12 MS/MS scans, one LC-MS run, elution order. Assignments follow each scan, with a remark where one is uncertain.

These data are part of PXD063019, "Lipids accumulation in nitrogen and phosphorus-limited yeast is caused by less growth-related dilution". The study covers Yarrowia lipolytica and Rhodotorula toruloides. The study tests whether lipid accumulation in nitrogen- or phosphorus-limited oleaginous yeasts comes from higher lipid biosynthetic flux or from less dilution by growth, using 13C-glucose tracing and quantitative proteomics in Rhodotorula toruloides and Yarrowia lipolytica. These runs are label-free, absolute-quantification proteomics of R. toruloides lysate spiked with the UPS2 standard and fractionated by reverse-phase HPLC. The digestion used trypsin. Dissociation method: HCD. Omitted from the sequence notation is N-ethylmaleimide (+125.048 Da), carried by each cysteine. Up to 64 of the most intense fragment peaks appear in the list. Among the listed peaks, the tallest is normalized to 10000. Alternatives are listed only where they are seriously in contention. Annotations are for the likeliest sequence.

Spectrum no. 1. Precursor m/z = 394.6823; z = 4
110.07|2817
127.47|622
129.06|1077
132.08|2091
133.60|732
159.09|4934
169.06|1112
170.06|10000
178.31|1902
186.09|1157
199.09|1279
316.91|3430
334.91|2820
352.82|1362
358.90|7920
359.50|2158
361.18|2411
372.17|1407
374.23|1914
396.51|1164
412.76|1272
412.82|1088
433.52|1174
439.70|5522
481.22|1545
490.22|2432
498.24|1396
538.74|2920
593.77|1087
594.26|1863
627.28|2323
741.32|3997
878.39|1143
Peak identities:
y3 361.18
y4 498.24
y5 627.28
y6 741.32
y7 878.39
y7^2 439.70
y8^2 490.22
y9^2 538.74
y9^3 359.50
b3 372.17
y4-17 481.22
y10-18^2 593.77
y10-17^2 594.26
internal GQ 186.09
immonium H 110.07
immonium W 159.09
Proposed peptide: WGQQPTHNEHGER (98%)

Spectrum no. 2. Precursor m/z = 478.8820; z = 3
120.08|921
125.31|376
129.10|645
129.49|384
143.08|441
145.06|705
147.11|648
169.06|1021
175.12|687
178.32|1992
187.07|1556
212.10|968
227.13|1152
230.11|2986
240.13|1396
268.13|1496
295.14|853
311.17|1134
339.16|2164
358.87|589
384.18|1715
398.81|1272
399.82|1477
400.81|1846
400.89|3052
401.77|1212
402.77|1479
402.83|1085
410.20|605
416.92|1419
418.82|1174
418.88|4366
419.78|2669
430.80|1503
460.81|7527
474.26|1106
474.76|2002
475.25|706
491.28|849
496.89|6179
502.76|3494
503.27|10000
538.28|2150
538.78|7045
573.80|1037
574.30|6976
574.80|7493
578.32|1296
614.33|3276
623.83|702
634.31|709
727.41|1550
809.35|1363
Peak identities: no ion series assigned
Proposed peptide: unidentified

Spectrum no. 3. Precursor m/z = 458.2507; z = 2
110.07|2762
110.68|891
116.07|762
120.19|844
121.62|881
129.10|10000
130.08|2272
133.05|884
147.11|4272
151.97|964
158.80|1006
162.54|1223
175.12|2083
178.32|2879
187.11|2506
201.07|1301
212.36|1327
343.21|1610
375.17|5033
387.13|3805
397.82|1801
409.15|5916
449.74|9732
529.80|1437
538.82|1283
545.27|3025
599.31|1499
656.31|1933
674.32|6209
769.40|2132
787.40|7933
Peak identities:
y1 147.11
y2 375.17
y4 545.27
y5 674.32
y6 787.40
y1-18 129.10
y1-17 130.08
y5-18 656.31
parent-17^2 449.74
Proposed peptide: KLEAVCK (95%)

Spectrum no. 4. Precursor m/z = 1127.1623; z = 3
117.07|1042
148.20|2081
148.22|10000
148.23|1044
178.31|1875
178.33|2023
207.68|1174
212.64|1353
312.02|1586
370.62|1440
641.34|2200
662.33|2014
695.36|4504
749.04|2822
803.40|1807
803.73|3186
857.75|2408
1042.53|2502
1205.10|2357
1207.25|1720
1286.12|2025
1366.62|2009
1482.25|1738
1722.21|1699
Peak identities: no ion series assigned
Proposed peptide: no confident match

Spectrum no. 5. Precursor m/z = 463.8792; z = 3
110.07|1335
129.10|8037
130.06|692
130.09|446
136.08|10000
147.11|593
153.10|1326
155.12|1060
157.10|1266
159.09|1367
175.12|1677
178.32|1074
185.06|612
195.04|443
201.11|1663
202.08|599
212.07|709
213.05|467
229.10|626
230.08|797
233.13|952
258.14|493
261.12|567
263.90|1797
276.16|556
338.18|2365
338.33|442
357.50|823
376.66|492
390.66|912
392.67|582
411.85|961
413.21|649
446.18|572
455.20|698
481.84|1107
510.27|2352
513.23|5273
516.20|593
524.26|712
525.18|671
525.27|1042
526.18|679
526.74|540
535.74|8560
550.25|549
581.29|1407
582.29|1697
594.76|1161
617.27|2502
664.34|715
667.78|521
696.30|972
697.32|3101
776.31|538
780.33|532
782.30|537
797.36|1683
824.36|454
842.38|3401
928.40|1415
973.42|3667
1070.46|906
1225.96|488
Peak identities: no ion series assigned
Proposed peptide: unidentified

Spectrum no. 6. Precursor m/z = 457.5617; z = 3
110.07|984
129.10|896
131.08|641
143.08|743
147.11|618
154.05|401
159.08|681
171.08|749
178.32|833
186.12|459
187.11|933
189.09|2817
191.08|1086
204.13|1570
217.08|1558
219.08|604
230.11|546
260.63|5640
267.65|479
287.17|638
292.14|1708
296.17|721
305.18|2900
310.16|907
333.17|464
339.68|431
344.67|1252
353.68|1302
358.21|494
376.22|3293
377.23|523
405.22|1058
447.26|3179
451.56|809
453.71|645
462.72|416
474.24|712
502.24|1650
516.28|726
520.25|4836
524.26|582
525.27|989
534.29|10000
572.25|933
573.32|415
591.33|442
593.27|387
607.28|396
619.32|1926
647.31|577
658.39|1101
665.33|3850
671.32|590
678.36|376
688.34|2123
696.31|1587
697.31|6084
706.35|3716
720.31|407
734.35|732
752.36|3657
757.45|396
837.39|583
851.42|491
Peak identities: no ion series assigned
Proposed peptide: unidentified

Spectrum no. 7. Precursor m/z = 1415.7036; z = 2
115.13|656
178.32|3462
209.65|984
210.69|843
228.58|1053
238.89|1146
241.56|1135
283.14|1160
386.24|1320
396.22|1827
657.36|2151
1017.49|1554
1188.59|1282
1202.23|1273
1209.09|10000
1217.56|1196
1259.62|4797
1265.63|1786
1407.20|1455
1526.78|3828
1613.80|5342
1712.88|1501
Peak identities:
y6 657.36
y12 1188.59
y13 1259.62
y16 1526.78
y17 1613.80
y18 1712.88
y26^2 1209.09
y27^2 1265.63
b4-18 283.14
b5-18 396.22
parent-17^2 1407.20
Proposed peptide: AAASIPTSSSSSAVSPAVAANGSTTPTSQPK (90%)

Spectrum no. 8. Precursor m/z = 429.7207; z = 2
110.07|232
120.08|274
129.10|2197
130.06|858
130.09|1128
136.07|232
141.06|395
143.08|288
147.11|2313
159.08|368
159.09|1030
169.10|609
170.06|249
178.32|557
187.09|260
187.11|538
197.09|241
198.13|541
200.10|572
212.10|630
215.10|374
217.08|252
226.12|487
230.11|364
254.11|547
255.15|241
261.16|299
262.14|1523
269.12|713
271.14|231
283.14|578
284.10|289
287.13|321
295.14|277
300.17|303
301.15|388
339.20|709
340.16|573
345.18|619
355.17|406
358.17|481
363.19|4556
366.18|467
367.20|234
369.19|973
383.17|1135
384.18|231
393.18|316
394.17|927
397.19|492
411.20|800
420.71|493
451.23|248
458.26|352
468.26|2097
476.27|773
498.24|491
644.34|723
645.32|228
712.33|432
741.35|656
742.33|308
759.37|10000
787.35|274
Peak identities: no ion series assigned
Proposed peptide: unidentified

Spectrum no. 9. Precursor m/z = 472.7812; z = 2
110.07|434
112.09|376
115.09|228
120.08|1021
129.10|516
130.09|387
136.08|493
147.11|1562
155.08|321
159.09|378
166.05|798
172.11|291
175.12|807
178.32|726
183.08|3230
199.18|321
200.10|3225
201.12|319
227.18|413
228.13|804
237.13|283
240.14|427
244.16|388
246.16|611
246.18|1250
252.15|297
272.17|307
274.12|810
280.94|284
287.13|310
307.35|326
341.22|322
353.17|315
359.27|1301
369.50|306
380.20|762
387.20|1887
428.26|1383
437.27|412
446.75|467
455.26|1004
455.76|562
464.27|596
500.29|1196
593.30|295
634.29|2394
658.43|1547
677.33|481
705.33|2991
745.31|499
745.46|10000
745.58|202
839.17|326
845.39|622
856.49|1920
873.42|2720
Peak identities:
y1 147.11
y2 246.18
y3 359.27
y5 658.43
y6 745.46
b2 200.10
b3 287.13
y1-18 129.10
y1-17 130.09
y7-17 856.49
y7-18^2 428.26
b2-17 183.08
a2 172.11
parent-17^2 464.27
internal LL-28 199.18
internal LL 227.18
internal SW 274.12
internal SWL 387.20
internal SWLL 500.29
immonium W 159.09
Proposed peptide: AQSWLLVK (90%)

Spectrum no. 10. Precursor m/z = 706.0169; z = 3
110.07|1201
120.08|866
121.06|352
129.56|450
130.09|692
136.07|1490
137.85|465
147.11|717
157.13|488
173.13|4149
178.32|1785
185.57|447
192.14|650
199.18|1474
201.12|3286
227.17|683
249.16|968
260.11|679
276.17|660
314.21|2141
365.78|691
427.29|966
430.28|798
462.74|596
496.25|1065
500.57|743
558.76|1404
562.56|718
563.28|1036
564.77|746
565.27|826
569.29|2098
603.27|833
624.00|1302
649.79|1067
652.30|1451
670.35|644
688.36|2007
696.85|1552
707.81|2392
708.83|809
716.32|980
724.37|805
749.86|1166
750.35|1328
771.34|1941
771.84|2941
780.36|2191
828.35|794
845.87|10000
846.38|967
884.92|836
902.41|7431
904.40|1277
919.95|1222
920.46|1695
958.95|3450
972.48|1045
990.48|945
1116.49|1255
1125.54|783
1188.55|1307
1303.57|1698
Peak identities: no ion series assigned
Proposed peptide: not identified

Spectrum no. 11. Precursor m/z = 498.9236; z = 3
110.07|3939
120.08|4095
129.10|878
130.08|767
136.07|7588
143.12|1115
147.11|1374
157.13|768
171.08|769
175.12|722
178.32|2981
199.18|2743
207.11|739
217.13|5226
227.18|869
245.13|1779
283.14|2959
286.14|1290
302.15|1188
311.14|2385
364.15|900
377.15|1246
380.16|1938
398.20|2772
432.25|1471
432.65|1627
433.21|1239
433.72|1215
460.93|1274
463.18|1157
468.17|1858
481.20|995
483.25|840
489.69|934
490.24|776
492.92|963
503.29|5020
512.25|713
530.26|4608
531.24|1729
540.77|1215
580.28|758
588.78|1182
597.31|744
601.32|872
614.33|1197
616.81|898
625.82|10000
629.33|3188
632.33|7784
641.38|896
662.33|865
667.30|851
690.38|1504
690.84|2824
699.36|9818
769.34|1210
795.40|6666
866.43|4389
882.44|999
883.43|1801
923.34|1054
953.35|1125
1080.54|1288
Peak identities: no ion series assigned
Proposed peptide: not identified

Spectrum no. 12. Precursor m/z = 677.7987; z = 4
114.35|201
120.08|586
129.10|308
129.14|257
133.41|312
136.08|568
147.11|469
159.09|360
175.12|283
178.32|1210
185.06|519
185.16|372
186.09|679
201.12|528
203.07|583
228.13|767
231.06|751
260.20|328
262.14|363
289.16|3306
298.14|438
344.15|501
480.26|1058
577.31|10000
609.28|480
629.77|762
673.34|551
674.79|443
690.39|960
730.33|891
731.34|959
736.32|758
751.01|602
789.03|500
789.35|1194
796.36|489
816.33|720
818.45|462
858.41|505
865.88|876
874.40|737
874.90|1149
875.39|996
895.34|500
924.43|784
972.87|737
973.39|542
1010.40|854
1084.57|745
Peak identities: no ion series assigned
Proposed peptide: unknown